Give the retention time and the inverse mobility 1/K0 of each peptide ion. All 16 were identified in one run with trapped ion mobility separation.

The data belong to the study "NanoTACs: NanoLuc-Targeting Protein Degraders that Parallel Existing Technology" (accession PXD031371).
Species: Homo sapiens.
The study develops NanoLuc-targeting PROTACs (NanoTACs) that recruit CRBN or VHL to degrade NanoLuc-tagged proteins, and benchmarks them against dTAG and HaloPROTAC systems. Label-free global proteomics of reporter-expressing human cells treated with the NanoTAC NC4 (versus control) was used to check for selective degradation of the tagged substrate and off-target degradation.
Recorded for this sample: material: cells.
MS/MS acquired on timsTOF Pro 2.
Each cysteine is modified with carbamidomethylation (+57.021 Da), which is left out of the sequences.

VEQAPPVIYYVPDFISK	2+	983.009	105.0	1.137
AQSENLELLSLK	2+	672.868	79.9	0.961
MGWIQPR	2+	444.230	55.1	0.798
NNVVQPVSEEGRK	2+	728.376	34.0	0.956
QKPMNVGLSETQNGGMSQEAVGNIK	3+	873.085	66.3	0.959
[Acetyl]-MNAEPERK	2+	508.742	33.5	0.837
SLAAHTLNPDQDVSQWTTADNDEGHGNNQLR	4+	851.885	73.3	0.958
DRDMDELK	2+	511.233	34.4	0.814
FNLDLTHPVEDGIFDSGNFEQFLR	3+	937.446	110.8	0.980
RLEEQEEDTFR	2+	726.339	41.9	0.966
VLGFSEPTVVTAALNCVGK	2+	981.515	103.2	1.159
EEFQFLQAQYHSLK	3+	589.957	81.3	0.873
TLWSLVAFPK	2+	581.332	101.1	0.925
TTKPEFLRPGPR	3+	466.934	39.6	0.740
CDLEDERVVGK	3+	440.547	42.6	0.742
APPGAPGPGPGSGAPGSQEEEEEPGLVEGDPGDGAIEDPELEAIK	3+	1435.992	95.1	1.165